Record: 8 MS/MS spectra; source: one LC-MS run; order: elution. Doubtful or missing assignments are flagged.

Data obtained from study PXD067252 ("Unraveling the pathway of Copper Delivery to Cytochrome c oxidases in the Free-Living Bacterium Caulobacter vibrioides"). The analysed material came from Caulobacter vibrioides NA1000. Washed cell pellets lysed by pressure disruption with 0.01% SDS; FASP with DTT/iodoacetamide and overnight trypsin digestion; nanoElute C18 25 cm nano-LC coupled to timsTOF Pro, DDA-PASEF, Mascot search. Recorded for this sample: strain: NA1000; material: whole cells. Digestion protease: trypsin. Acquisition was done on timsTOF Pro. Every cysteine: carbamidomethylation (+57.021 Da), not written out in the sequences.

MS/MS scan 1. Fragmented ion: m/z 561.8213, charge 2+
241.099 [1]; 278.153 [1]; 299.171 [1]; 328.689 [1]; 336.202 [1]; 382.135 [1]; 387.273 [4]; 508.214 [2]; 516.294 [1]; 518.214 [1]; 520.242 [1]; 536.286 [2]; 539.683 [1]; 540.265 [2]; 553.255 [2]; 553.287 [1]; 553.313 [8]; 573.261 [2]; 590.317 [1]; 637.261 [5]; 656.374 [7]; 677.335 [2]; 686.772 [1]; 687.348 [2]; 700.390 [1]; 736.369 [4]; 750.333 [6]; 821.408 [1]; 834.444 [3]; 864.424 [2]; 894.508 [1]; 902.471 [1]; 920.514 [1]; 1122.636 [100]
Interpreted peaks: y(6)++ 328.689, y(3) 387.273, p-NH3++ 553.313, y(6) 656.374, b(7) 736.369, y(8)-NH3 894.508, p 1122.636
Proposed peptide: NPVRPGDVIR, 60%
Neutral mass: 1121.628 Da

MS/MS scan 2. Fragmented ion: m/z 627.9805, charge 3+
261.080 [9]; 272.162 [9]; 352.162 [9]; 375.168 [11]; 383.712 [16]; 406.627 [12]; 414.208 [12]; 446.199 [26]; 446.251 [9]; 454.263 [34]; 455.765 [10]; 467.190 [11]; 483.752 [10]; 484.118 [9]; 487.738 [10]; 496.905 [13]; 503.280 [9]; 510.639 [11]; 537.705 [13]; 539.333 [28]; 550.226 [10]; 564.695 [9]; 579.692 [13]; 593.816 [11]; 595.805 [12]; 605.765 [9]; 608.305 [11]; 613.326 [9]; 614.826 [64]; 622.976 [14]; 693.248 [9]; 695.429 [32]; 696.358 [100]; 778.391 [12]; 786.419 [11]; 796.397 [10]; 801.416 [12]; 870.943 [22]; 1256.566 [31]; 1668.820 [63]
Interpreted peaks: y(8)++ 454.263, y(5) 539.333, y(11)++ 614.826, y(6) 695.429, y(12)++ 696.358, y(14) 1668.820
Proposed peptide: AAANYYGYTPDRPIPGR, 90%
Precursor mass error: +1.4 ppm
Backbone bonds with an ion: 6 of 16
Neutral mass: 1880.920 Da

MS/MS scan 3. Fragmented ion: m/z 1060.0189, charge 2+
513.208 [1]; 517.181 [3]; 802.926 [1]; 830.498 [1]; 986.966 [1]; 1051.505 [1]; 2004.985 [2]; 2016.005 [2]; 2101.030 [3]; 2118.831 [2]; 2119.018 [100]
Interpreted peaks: b(5) 517.181, y(7) 830.498, b(19)++ 986.966, p-NH3++ 1051.505, p 2119.018
Proposed peptide: DGEQSPGASMSLEEKLELAK, 60%
Neutral mass: 2118.023 Da

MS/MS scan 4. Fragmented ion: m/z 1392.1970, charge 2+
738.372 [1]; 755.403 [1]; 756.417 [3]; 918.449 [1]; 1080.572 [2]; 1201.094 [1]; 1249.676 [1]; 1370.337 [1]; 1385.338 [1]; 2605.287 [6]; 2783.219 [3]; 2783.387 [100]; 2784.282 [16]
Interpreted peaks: b(8)-NH3 738.372, b(8) 755.403, y(8) 918.449, b(11) 1080.572, p 2783.387
Proposed peptide: VNAVVQGSPLDPATM(ox)IGAQASEEQLNK, 60%
Neutral mass: 2782.379 Da

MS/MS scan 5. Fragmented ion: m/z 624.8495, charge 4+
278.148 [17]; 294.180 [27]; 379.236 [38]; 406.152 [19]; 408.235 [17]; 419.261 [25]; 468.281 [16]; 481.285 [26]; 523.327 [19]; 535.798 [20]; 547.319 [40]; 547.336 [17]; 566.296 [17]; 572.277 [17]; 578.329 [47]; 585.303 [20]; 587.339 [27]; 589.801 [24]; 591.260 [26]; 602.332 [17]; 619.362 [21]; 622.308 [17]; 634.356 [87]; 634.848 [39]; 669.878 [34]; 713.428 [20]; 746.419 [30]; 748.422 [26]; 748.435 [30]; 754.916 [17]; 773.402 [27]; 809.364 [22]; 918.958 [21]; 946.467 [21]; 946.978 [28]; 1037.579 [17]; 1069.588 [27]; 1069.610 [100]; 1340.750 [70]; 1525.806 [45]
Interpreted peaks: int PAPI 379.236, int PSIAV 468.281, int PIAQI 523.327, b(6) 547.319, int PAPIAQ 578.329, y(5)-NH3 585.303, y(5) 602.332, y(12)++ 634.356, y(13)++ 669.878, b(8) 746.419, y(10) 1069.610
Proposed peptide: APPAPIAQILDAAPTPSIAVSPDRK, 90%
Precursor mass error: -2.4 ppm
Backbone bonds with an ion: 6 of 24
Neutral mass: 2495.369 Da

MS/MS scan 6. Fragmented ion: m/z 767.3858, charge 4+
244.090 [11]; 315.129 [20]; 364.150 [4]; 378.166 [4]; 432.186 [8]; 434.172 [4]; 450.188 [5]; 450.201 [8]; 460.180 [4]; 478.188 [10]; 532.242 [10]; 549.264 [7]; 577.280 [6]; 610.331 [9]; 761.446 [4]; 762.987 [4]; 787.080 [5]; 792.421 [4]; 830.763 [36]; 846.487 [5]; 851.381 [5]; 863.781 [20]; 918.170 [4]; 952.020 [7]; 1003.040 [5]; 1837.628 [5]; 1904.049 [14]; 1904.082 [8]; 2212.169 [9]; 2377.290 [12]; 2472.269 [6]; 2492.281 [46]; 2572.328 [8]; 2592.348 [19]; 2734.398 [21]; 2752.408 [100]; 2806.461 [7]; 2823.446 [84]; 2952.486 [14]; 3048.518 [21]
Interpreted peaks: b(3) 244.090, b(4) 315.129, int EAY 364.150, int YVD 378.166, a(5) 450.201, b(5)-H2O 460.180, b(5) 478.188, y(6) 610.331, y(22)+++ 792.421, y(23)+++ 830.763, y(24)+++ 863.781, y(18)++ 952.020, y(21) 2212.169, y(23)-H2O 2472.269, y(24)-NH3 2572.328, y(25)-H2O 2734.398, y(25) 2752.408, y(26) 2823.446, y(27) 2952.486
Proposed peptide: GGEAYVDYAHTPDGLQTVLEALRPHTAGK, 90%
Precursor mass error: -2.1 ppm
Backbone bonds with an ion: 9 of 28
Neutral mass: 3065.514 Da

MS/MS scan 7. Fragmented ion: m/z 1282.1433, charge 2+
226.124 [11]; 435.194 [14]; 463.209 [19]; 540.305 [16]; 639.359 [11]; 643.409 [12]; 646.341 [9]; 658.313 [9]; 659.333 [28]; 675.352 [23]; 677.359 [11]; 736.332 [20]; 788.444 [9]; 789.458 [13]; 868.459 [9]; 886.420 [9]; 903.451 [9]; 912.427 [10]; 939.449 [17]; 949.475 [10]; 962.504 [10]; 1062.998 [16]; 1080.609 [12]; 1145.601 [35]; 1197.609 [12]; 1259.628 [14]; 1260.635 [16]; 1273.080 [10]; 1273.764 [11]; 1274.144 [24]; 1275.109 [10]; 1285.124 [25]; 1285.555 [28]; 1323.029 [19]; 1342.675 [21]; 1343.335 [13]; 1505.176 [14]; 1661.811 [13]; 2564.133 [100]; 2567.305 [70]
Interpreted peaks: y(3) 435.194, b(6)-NH3 658.313, b(6) 675.352, y(6) 736.332, b(7) 788.444, b(8)-NH3 886.420, b(8) 903.451
Proposed peptide: QLQAYALDLQNPPYLVVSDMER, 60%
Neutral mass: 2562.272 Da

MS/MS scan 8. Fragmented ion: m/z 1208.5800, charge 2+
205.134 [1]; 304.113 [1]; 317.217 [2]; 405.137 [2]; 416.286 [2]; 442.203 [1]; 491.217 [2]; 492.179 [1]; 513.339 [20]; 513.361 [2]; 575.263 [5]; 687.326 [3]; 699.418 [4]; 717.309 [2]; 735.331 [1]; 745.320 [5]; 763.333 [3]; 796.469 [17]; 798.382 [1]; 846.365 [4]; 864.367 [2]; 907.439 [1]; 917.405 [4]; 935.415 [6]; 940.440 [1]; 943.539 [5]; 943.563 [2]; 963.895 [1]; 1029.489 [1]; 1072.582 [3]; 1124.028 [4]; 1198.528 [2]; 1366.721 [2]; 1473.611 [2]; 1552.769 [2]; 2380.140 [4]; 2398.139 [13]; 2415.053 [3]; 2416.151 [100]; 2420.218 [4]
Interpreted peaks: int STD 304.113, y(3) 317.217, y(4) 416.286, y(5) 513.339, b(6) 575.263, y(6) 699.418, a(8) 735.331, b(8)-H2O 745.320, b(8) 763.333, y(7) 796.469, b(9)-H2O 846.365, b(9) 864.367, b(10)-H2O 917.405, b(10) 935.415, y(8) 943.539, y(18)++ 1029.489, y(9) 1072.582, y(11) 1366.721, b(14) 1473.611, y(13) 1552.769, p 2416.151
Proposed peptide: AVTSTDGMTADFFEFPWPVLGK, 99%
Precursor mass error: -0.1 ppm
Backbone bonds with an ion: 13 of 21
Neutral mass: 2415.145 Da